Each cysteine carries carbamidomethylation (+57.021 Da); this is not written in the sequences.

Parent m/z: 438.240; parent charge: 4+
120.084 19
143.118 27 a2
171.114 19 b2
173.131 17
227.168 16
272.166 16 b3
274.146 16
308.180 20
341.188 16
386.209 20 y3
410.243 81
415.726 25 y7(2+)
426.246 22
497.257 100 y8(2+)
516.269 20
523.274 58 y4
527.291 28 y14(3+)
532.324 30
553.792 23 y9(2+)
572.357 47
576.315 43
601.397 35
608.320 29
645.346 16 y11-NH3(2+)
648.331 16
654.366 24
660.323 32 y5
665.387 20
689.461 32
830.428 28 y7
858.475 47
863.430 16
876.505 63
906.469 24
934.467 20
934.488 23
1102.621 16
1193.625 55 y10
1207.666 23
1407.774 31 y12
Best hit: GITATISIYGLHHNPR - 0.99
PTMs: none
Elemental formula: C78H124N24O22
Bond coverage: 10 of 15
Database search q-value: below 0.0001

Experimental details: Cleaved with trypsin.